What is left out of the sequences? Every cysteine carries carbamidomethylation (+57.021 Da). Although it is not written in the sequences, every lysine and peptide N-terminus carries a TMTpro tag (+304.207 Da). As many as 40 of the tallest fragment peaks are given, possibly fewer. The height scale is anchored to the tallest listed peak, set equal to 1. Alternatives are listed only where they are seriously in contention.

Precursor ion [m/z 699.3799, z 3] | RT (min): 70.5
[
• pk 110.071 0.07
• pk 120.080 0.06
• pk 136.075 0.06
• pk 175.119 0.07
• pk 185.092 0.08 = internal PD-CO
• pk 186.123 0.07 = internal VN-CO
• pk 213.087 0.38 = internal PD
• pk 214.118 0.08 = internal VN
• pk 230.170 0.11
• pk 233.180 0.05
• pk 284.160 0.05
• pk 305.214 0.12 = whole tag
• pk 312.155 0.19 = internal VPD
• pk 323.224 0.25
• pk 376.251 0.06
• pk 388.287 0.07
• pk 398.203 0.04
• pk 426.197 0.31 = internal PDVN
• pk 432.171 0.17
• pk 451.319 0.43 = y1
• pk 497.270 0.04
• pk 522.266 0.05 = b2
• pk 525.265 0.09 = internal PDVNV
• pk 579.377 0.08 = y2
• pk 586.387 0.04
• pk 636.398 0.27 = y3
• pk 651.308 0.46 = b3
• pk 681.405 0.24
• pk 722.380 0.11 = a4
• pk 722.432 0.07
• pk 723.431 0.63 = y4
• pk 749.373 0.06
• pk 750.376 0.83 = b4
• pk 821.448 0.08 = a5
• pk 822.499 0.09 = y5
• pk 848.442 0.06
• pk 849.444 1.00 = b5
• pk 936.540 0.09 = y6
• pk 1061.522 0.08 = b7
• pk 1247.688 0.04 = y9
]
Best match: GCEVVPDVNVSGQK (confidence 99%)
Chemical formula: C77[13C]14H152N20[15N]4O29S
Calculated mass: 2095.1229 Da
Observed mass: 2095.118 Da

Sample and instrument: The sample was obtained from Homo sapiens. Digestion was done with trypsin. Mass spectrometer: Orbitrap Exploris 480. Fragmentation method: HCD.